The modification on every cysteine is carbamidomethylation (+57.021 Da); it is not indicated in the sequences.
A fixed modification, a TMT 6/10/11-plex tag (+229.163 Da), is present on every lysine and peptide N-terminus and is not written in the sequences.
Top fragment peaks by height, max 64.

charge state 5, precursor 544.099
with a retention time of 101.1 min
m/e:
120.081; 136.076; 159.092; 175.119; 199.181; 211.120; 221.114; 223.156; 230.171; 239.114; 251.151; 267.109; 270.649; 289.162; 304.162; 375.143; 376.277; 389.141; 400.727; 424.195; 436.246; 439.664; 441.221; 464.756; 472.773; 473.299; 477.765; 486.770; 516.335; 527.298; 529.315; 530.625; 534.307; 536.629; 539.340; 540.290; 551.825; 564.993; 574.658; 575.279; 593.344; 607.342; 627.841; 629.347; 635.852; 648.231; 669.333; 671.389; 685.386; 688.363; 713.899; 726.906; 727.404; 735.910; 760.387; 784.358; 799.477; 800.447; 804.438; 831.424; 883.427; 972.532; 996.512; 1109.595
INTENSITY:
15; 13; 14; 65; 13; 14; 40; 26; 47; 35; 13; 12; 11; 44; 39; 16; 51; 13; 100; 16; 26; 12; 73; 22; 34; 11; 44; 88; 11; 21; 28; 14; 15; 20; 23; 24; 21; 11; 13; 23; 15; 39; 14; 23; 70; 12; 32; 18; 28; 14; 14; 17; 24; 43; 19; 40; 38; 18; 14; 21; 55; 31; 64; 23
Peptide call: RLEGDATLQGVTHIIVDEVHER
Probability: 0.99
Not ruled out: nothing close
Mods: only the fixed ones; Intensity explained: 66%; Bonds covered: 16 of 21; Observed mass: 2715.459 Da
Peak identities: 175.12: y1; 211.12: internal-TH-CO; 221.11: y3++; 223.16: internal-HI-CO; 230.17: whole tag; 239.11: internal-TH; 251.15: internal-HI; 267.11: internal-HE; 270.65: y4++; 304.16: y2; 400.73: b5++; 424.20: y3-NH3; 436.25: b6++; 441.22: y3; 477.77: b7-H2O++; 486.77: b7++; 534.31: b8-H2O++; 536.63: b13+++; 540.29: y4; 607.34: b9++; 635.85: b10++; 669.33: y5; 685.39: b11++; 726.91: b12-H2O++; 727.40: b12-NH3++; 735.91: b12++; 784.36: y6; 800.45: b5; 804.44: b13++; 883.43: y7; 972.53: b7; 996.51: y8; 1109.60: y9
Likely also present: QAEAMALLAEAER (3+, m/z 544.63): 575.28: y5; 629.35: b4; 688.36: y6; 760.39: b5; 831.42: b6

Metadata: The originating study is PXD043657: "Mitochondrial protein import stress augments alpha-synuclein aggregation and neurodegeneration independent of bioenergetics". Sample: Mus musculus. Conditions of this sample: material: spinal cord, Triton X-100 insoluble fraction; extract: 0.5% Triton X-100 insoluble fraction. Digestion: trypsin. The instrument in this experiment was Orbitrap Fusion Lumos.